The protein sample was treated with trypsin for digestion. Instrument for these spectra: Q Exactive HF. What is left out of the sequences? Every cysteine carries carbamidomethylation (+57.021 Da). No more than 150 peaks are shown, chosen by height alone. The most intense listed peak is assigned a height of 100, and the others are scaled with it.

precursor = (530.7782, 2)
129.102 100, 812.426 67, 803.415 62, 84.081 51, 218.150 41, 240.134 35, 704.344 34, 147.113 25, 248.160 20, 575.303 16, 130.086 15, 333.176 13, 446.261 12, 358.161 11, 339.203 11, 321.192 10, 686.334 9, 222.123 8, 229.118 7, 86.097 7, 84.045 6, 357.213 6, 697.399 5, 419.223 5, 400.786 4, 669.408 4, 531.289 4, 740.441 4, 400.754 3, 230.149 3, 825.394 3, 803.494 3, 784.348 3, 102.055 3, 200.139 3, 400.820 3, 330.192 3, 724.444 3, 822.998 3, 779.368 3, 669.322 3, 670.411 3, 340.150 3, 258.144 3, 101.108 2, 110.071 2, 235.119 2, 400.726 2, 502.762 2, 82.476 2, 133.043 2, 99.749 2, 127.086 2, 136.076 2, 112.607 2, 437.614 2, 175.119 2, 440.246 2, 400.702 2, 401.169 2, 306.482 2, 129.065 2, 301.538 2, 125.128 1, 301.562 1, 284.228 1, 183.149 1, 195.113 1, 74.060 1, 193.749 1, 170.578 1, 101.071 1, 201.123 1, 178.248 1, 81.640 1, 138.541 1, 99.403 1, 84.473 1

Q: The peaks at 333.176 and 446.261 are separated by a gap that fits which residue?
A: That is a gap of 113.085, so it matches leucine or isoleucine (L/I) (residue mass 113.084).

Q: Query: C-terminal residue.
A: The residue is lysine (K).

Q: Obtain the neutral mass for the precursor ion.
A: In daltons, 1059.542, from (m/z − 1.00728) × 2.

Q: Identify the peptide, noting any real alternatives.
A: EKVEEIDAK
Estimated confidence: 0.99
Lower-ranked matches: n/a

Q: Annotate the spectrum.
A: y1 at 147.113; y2 at 218.150; y3 at 333.176; y4 at 446.261; y5 at 575.303; y6 at 704.344; y7 at 803.415; b2 at 258.144; b3 at 357.213; y1-H2O at 129.102; y1-NH3 at 130.086; y2-H2O at 200.139; y2-NH3 at 201.123; y6-H2O at 686.334; b2-H2O at 240.134; b3-H2O at 339.203; b4-NH3^2 at 235.119; b7-H2O at 825.394; a1 at 102.055; a2 at 230.149; int VE at 229.118; int VEE-H2O at 340.150; int VEE at 358.161; immonium E-H2O at 84.045; immonium K-NH3 at 84.081; immonium L/I at 86.097; immonium K at 101.108